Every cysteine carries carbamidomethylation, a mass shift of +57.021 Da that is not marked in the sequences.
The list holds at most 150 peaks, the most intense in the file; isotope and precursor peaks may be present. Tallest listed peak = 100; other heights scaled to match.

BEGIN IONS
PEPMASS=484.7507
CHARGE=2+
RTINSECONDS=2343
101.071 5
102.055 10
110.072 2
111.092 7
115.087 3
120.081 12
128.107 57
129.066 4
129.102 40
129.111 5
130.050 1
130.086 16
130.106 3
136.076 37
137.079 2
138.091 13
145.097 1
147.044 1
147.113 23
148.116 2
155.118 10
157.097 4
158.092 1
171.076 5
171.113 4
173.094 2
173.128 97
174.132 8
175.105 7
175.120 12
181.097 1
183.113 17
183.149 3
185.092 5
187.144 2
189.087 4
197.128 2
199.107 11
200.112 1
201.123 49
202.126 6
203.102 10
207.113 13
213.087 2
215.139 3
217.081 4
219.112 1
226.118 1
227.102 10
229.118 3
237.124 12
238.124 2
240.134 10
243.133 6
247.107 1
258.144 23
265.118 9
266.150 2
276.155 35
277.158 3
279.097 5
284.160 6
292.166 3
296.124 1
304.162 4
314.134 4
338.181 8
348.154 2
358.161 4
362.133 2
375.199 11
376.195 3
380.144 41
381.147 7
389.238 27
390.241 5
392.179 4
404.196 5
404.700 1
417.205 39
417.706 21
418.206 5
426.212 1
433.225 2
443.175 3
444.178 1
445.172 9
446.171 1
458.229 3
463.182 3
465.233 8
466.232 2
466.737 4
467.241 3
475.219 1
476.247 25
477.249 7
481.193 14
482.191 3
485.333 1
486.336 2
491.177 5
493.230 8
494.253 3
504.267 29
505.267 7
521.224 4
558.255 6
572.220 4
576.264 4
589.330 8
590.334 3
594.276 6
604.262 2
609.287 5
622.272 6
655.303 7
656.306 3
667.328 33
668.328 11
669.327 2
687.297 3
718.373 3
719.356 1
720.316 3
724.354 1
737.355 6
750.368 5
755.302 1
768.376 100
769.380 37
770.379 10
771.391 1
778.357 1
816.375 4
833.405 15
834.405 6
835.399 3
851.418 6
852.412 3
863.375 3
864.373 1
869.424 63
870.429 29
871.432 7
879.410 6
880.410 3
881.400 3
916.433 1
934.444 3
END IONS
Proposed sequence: VTTYDIEK
Posterior probability: 99%
Mods: none; Theoretical neutral mass: 967.4862 Da; Precursor error: +0.6 ppm; Bonds covered: 7 of 7; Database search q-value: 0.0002; Measured neutral mass: 967.487 Da; Order taken from the database: none
Annotated peaks: 102.055 immonium E, 129.102 y1-H2O, 130.086 y1-NH3, 136.076 immonium Y, 137.079 immonium Y isotope, 147.113 y1, 148.116 y1 isotope, 173.128 a2, 174.132 a2 isotope, 175.105 int TT-CO, 183.113 b2-H2O, 185.092 int TT-H2O, 201.123 b2, 202.126 b2 isotope, 203.102 int TT, 215.139 int IE-CO, 229.118 int DI, 237.124 int TY-CO, 238.124 int TY-CO isotope, 243.133 int IE, 247.107 int TY-H2O, 258.144 y2-H2O, 265.118 int TY, 276.155 y2, 277.158 y2 isotope, 279.097 int YD, 284.160 b3-H2O, 358.161 int DIE, 362.133 int TYD-H2O, 380.144 int TYD, 381.147 int TYD isotope, 389.238 y3, 390.241 y3 isotope, 392.179 int YDI, 426.212 y7-H2O^2, 465.233 b4, 481.193 int TTYD, 493.230 int TYDI, 504.267 y4, 505.267 y4 isotope, 521.224 int YDIE, 667.328 y5, 668.328 y5 isotope, 669.327 y5 2nd isotope, 750.368 y6-H2O, 768.376 y6, 769.380 y6 isotope, 770.379 y6 2nd isotope, 851.418 y7-H2O, 869.424 y7, 870.429 y7 isotope, 871.432 y7 2nd isotope

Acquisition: The protein sample was treated with trypsin for digestion. Which instrument and fragmentation? Q Exactive HF and HCD.